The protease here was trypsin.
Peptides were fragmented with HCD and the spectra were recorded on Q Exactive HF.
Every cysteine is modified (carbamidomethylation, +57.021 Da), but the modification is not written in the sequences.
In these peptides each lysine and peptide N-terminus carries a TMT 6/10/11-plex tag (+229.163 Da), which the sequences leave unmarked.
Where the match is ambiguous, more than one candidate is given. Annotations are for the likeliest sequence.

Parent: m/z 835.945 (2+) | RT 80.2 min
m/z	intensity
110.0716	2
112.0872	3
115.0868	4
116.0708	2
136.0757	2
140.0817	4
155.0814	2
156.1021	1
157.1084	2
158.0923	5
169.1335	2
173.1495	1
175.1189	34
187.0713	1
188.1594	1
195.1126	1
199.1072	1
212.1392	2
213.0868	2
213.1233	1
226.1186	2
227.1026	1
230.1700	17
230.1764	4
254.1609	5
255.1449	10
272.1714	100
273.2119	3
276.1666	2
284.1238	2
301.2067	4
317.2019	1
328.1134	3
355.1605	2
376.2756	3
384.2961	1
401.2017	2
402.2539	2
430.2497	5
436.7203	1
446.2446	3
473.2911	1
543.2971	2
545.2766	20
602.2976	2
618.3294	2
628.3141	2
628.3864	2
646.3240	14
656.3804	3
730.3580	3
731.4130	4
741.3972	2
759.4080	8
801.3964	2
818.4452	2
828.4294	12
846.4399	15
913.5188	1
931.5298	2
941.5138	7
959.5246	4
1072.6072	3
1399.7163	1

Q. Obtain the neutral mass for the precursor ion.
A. Take the m/z, subtract 1.00728, multiply what remains by 2, and you get 1669.875 Da.

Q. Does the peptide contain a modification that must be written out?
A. No.

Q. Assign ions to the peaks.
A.
175.1189: y1+ +R
272.1714: y2+ +P
301.2067: b1+ +A
430.2497: b2+ +E
545.2766: b3+ +D
646.3240: b4+ +T
759.4080: b5+ +I
846.4399: b6+ +S
959.5246: b7+ +I
1072.6072: b8+ +L
1399.7163: b11+ +PDD
157.1084: y1-H2O+
158.0923: y1-NH3+
254.1609: y2-H2O+
255.1449: y2-NH3+
628.3141: b4-H2O+
741.3972: b5-H2O+
828.4294: b6-H2O+
941.5138: b7-H2O+
273.2119: a1+
402.2539: a2+
618.3294: a4+
731.4130: a5+
818.4452: a6+
931.5298: a7+
213.0868: int(PD)
328.1134: int(PDD)
112.0872: immonium R-NH3
230.1700: cleaved tag

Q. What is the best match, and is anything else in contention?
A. {"AEDTISILPDDPR": 0.99}

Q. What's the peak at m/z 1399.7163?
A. Peak at m/z 1399.7163, assigned b11+: the first 11 residues (AEDTISILPDD), charge 1+.

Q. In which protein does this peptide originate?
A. Protein Churchill (CHURC1, Q8WUH1), residues 94 to 106.